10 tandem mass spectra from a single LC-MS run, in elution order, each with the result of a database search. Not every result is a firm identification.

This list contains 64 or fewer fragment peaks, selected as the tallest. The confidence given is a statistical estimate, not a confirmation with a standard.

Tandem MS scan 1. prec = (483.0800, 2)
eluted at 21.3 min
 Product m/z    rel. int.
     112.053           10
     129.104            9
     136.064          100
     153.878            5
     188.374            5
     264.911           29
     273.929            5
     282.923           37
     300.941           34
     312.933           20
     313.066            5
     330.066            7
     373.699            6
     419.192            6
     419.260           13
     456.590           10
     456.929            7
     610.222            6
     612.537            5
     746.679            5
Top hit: no confident match

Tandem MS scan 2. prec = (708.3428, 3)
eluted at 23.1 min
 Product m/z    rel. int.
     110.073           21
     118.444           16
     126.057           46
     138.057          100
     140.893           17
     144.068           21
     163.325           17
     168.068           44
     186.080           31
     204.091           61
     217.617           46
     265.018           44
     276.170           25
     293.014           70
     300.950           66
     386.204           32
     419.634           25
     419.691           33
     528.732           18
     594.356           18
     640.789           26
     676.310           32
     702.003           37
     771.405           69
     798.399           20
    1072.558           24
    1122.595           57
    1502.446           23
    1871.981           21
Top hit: not identified

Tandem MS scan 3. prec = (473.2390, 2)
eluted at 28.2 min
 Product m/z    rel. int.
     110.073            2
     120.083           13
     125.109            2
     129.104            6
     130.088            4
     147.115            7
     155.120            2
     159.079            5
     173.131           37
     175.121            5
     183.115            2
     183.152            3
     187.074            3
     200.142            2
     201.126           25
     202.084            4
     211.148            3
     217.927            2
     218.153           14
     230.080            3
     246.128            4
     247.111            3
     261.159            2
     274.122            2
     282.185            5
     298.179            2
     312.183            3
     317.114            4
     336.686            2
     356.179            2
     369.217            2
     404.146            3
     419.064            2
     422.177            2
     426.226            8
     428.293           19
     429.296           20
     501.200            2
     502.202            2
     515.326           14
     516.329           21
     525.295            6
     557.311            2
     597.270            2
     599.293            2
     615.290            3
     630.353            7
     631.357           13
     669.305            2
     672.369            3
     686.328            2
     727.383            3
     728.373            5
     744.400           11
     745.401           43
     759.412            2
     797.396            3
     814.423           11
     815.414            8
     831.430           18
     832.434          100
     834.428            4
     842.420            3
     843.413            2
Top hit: no confident match

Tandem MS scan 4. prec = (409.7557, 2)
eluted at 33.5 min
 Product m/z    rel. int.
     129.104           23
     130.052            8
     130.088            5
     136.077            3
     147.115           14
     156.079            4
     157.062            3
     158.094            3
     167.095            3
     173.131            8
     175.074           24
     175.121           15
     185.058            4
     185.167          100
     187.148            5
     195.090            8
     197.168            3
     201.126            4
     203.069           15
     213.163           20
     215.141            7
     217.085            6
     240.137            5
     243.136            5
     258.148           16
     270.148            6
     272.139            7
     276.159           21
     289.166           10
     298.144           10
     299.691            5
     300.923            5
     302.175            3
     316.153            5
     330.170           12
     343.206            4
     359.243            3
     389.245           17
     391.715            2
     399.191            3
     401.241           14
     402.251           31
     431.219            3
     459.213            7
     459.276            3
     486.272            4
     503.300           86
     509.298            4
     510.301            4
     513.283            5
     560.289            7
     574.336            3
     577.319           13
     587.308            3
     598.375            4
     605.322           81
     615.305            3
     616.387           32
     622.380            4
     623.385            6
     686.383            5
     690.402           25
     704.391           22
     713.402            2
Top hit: unassigned

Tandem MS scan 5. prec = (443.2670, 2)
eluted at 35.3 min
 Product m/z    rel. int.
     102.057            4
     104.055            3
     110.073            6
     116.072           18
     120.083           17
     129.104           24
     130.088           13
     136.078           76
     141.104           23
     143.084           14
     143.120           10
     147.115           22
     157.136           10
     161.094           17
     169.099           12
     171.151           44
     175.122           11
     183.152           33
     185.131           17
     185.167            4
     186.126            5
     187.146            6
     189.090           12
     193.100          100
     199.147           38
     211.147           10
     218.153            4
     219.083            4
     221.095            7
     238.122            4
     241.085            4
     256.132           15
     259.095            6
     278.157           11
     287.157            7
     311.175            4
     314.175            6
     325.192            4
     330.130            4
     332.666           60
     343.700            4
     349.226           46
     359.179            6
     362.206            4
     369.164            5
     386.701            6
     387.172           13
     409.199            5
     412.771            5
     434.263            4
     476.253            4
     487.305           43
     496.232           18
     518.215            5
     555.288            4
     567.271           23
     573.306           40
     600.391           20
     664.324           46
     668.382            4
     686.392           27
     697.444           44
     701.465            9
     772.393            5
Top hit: no peptide assigned

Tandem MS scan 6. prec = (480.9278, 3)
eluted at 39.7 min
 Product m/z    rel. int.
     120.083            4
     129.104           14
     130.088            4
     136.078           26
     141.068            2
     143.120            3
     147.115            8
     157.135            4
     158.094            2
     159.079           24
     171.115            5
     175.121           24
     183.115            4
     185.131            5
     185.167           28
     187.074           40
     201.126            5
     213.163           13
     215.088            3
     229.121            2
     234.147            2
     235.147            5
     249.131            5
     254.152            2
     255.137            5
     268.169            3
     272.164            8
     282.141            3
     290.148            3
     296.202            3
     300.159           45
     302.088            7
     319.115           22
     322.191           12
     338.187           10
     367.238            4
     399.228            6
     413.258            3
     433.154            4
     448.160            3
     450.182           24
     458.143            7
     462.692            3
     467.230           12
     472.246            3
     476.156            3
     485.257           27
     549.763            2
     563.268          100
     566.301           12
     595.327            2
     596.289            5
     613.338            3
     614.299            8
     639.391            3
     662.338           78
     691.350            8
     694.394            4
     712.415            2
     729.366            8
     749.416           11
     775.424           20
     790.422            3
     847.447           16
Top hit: EGLKGAGVYVEYR, 98%
Explained peaks: b3 at 300.159; b2 at 187.074; imm. Y at 136.078; y1 at 175.121; a2 at 159.079; y3 at 467.230; y4 at 566.301; y2 at 338.187; y5 at 729.366; a3 at 272.164; b8-H2O at 694.394; b7 at 613.338; b8 at 712.415; y1-NH3 at 158.094; b7-H2O at 595.327

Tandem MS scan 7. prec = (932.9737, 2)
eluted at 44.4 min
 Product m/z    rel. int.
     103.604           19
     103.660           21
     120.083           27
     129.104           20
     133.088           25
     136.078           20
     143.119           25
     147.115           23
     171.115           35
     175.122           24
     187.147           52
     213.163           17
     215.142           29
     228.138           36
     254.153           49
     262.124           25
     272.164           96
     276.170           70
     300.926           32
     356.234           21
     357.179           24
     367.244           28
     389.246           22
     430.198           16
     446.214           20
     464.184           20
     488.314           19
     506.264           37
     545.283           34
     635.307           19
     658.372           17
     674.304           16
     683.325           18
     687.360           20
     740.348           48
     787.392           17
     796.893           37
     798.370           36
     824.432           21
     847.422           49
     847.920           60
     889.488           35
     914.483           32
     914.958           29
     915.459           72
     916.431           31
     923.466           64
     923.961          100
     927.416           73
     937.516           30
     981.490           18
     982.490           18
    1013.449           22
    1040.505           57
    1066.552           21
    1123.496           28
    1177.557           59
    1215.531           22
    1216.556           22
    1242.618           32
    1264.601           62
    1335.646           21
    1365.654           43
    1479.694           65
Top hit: not identified

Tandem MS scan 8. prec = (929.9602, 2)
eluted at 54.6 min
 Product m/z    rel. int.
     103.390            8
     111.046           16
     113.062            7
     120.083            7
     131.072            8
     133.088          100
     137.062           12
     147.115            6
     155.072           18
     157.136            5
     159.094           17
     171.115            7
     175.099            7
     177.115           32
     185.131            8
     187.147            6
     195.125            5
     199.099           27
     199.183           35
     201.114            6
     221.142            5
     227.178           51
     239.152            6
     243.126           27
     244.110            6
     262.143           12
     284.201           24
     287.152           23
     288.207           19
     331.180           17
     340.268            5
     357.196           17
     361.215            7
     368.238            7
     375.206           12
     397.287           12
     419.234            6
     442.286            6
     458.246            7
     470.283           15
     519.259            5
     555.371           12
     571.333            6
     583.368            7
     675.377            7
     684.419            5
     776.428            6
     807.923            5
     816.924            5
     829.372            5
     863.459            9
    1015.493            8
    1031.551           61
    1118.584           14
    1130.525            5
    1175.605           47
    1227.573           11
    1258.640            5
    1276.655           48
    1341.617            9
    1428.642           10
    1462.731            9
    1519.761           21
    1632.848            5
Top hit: not identified

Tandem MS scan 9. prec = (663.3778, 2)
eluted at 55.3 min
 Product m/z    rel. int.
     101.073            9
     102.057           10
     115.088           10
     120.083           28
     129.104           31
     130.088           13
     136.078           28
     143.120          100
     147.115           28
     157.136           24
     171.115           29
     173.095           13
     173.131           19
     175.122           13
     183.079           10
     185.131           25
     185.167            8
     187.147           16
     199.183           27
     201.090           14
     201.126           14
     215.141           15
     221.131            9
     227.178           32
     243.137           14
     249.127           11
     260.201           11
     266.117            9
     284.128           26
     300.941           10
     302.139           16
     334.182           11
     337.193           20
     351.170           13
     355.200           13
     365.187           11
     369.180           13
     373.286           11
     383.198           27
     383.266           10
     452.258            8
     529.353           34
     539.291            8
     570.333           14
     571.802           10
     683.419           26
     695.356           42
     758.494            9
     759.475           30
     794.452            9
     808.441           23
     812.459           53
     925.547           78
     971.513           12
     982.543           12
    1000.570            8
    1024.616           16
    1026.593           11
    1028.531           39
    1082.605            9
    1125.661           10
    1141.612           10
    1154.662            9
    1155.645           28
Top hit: ALIGYLGFNTTR, 90%
Explained peaks: y6 at 695.356; y9 at 1028.531; imm. Y at 136.078; imm. F at 120.083; b2 at 185.131; a2 at 157.136; y7 at 808.441; y1 at 175.122; y8 at 971.513; y10 at 1141.612

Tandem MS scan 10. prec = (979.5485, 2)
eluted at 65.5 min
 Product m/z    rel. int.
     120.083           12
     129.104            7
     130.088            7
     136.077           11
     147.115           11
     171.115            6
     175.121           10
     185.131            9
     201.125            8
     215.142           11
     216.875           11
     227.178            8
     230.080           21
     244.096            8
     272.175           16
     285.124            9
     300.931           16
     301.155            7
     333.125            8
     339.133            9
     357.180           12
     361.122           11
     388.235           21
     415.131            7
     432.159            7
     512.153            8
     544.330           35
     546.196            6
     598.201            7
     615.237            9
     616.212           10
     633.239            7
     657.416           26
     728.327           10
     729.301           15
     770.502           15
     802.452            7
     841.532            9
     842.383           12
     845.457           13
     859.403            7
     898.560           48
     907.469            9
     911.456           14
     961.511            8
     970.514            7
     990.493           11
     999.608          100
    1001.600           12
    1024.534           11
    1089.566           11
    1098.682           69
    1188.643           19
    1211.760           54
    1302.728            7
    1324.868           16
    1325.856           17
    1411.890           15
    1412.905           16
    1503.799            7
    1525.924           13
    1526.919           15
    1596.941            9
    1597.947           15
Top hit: not identified

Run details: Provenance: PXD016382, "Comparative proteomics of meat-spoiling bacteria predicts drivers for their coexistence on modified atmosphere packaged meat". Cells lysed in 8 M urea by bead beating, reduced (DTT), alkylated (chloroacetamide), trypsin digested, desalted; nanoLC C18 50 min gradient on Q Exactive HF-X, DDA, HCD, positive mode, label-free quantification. Recorded for this sample: material: bacterial cells; medium: meat simulation medium; time: exponential growth phase. Peptides were produced with trypsin as the protease. MS2 spectra: HCD, acquired on Q Exactive HF-X.